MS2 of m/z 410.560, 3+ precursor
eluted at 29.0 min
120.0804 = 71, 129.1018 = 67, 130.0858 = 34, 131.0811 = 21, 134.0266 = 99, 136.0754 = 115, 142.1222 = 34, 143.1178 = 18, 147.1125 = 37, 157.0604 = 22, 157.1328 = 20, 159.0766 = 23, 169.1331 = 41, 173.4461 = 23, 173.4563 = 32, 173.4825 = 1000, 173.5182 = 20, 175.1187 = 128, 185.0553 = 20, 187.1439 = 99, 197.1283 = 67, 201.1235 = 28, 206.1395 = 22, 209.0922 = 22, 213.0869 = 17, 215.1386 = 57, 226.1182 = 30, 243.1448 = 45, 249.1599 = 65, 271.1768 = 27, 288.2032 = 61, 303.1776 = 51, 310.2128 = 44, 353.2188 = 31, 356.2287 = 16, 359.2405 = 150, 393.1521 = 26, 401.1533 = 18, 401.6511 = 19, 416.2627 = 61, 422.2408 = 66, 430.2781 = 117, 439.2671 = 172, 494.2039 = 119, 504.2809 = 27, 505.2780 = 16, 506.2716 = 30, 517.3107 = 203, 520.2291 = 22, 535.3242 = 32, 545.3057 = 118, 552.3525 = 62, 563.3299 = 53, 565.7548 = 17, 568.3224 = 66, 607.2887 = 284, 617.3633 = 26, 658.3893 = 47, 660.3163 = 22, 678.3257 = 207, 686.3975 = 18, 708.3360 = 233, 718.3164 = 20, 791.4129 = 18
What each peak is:
| m/z | ion |
|---|---|
| 678.33 | y6 |
| 517.31 | y5 |
| 439.27 | b4 |
| 359.24 | y3 |
| 175.12 | y1 |
| 430.28 | y4 |
| 422.24 | b4-17 |
| 552.35 | b5 |
| 288.20 | y2 |
| 243.14 | b2 |
| 310.21 | int. PVI |
| 535.32 | b5-17 |
| 226.12 | b2-17 |
| 271.18 | y2-17 |
| 660.32 | y6-18 |
| 791.41 | y7 |
ID: NKPVIC(+58.01)SAAIR - near certain
Mods: carboxymethylation on C6; Explained intensity: 29%; Cleavages seen: 8 of 10; Stretches of unproven order: N1-K2, P3-V4

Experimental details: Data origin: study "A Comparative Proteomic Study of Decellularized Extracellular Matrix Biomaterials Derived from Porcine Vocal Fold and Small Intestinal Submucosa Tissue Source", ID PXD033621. The origin of the sample is Sus scrofa. Sample details: material: vocal fold; treatment: decellularized. Proteins were digested with trypsin. Data were collected on Orbitrap Fusion.